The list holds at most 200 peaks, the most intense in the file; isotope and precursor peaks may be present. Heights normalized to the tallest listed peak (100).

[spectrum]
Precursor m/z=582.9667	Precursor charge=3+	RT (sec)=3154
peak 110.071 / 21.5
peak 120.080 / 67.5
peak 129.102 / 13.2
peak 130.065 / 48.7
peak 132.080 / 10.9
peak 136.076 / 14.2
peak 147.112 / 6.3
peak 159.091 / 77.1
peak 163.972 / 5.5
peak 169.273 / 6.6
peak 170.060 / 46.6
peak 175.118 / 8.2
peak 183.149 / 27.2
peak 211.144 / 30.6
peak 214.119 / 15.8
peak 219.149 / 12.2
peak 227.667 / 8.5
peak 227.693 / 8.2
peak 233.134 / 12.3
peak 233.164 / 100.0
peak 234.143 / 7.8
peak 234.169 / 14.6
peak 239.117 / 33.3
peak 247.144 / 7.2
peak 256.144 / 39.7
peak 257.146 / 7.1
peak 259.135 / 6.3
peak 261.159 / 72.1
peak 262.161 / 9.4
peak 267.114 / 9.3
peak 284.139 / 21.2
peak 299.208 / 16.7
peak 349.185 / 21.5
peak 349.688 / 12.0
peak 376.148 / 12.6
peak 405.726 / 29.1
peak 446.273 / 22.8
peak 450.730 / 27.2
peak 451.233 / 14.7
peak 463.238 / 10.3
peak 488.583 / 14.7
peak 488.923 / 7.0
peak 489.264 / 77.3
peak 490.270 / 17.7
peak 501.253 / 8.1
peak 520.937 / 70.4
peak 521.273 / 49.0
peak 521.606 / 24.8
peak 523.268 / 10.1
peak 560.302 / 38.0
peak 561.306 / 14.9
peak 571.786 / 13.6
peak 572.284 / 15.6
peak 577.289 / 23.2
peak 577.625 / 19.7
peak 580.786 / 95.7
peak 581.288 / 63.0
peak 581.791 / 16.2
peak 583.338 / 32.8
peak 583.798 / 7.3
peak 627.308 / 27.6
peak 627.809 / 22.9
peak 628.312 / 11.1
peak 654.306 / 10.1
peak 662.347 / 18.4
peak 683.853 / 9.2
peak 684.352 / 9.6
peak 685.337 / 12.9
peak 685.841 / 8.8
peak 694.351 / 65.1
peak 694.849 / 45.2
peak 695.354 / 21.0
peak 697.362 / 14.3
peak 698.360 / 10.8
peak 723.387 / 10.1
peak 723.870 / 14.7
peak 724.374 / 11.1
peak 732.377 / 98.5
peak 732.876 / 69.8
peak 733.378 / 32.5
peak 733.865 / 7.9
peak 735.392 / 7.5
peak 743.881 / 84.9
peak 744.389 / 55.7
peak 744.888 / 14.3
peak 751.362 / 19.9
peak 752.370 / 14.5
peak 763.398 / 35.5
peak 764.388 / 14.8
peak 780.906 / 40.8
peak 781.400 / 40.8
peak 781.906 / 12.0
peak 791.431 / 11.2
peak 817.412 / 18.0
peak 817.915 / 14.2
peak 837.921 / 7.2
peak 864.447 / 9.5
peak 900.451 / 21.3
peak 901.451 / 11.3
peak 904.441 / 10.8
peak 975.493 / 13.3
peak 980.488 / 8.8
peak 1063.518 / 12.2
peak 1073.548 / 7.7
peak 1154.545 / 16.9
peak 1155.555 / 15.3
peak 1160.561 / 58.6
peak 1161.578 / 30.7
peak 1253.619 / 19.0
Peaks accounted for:
y1	147.112
y2	234.143
y5	489.264
y6	560.302
y7	697.362
y7^2	349.185
y8^2	405.726
y9^2	463.238
y11	1154.545
y12	1253.619
y12^2	627.308
y13^2	683.853
y14^2	732.377
y14^3	488.583
y15^2	780.906
y15^3	520.937
b2	284.139
y1-H2O	129.102
y14-NH3^2	723.870
a2	256.144
prec-NH3^3	577.289
int(PLVNDD)	654.306
imm H	110.071
imm W	159.091
a2 isotope	257.146
y7^2 isotope	349.688
y5 isotope	490.270
y15^3 isotope	521.273
y15^3 2nd isotope	521.606
y6 isotope	561.306
prec-NH3^3 isotope	577.625
y12^2 isotope	627.809
y12^2 2nd isotope	628.312
y13^2 isotope	684.352
y7 isotope	698.360
y14-NH3^2 isotope	724.374
y14^2 isotope	732.876
y14^2 2nd isotope	733.378
y11 isotope	1155.555
Sequence: WPPLVNDDIHAPGTSK - 99%
PTMs: none; Explained intensity: 39%; Bond coverage: 12 of 15; Protein match: Very large A-kinase anchor protein (CRYBG3, Q68DQ2); Protein positions: 1478-1493; Taxon: Homo sapiens; Neutral mass: 1745.878 Da

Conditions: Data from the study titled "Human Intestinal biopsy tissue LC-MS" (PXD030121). Biological source: Homo sapiens. Recorded for this sample: material: colon biopsy tissue; clinical group: severe ulcerative colitis; treatment: none (no infliximab history). Digested with trypsin. Acquired on Orbitrap Exploris 480 with HCD.